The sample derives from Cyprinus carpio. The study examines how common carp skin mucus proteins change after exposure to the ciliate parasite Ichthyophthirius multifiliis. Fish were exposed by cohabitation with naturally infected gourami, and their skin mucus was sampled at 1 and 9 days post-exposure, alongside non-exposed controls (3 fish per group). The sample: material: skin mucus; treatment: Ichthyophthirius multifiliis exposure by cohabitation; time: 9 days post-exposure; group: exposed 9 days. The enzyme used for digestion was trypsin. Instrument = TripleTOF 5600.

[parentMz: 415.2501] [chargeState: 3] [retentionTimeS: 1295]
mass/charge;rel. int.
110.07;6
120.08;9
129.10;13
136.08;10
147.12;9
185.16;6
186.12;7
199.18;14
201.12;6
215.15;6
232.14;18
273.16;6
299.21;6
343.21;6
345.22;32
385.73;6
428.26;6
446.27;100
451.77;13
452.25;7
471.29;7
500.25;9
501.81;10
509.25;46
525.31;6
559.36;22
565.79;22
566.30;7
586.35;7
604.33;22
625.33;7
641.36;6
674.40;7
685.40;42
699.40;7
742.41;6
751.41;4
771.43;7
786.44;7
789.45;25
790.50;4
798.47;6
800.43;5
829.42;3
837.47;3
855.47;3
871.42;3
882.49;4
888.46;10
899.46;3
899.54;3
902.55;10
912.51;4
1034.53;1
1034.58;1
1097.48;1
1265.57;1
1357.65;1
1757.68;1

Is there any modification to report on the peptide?
No, none to report.

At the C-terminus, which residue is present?
Arginine, symbol R.

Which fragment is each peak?
y2 (232.14); y3 (345.22); y4 (446.27); y5 (559.36); y8 (888.46); b2^2 (129.10); b4 (471.29); b6 (685.40); b7 (798.47); y4-H2O (428.26); b8-NH3 (882.49)

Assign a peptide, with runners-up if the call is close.
1. KKVDVDITIGR (confidence 99%)